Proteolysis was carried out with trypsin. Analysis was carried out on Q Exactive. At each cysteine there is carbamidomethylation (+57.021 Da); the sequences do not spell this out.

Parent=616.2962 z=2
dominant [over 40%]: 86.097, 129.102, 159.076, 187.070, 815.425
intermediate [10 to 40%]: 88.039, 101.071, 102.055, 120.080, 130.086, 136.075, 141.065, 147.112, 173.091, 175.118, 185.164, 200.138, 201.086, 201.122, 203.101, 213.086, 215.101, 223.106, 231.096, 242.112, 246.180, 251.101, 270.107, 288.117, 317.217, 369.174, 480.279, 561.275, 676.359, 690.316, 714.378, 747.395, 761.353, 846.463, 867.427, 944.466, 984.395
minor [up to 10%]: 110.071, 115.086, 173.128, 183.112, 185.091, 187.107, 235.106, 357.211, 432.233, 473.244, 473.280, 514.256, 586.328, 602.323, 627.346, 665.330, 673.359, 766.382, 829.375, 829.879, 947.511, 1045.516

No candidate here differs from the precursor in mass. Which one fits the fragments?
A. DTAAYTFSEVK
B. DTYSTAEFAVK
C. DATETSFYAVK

C fits best. Count the b and y ions that match: 4 for A, 3 for B and 11 for C.

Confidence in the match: high, 99%
Fragment ions:
* 159.076 = a2
* 187.070 = b2
* 129.102 = y1-H2O
* 815.425 = y7
* 147.112 = y1
* 270.107 = b3-H2O
* 102.055 = imm E
* 120.080 = imm F
* 130.086 = y1-NH3
* 136.075 = imm Y
* 714.378 = y6
* 317.217 = y3
* 88.039 = a1
* 944.466 = y8
* 288.117 = b3
* 246.180 = y2
* 480.279 = y4
* 514.256 = y9-H2O++
* 1045.516 = y9
* 627.346 = y5
Further peaks fit a co-eluting peptide: VDATVATELASR (2+, m/z 616.83): y1 175.118, b2 215.101, y6 676.359, y7 747.395, y8 846.463, y9 947.511